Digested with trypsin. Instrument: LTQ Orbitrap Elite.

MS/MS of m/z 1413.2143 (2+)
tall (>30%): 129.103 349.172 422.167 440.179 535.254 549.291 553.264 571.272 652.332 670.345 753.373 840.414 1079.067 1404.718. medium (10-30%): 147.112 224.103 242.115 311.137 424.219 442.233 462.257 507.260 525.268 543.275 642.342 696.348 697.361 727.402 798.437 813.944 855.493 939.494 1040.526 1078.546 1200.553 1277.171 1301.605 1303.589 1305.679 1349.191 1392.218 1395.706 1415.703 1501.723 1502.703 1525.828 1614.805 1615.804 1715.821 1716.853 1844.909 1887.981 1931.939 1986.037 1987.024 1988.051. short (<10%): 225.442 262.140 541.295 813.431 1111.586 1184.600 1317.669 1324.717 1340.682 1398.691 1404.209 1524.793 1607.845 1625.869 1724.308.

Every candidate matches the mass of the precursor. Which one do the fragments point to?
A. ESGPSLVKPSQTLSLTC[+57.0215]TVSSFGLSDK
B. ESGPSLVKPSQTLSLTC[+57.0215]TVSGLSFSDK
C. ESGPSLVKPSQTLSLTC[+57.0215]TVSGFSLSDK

Option: C; peptide: ESGPSLVKPSQTLSLTC[+57.0215]TVSGFSLSDK.

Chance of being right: 99%
What each peak is: 147.112 (y1), 262.140 (y2), 349.172 (y3), 462.257 (y4), 549.291 (y5), 696.348 (y6), 753.373 (y7), 840.414 (y8), 939.494 (y9), 1040.526 (y10), 1200.553 (y11), 1301.605 (y12), 1501.723 (y14), 1614.805 (y15), 1715.821 (y16), 1078.546 (y20^2), 571.272 (b6), 670.345 (b7), 798.437 (b8), 1324.717 (b13), 1625.869 (b16), 813.431 (b16^2), 1986.037 (b19), 129.103 (y1-H2O), 440.179 (b5-H2O), 553.264 (b6-H2O), 652.332 (b7-H2O), 697.361 (b14-H2O^2), 1607.845 (b16-H2O), 543.275 (a6), 642.342 (a7), 1404.209 (p-H2O^2), 1404.718 (p-NH3^2), 224.103 (int. SGP-H2O), 242.115 (int. SGP), 1615.804 (y15 isotope)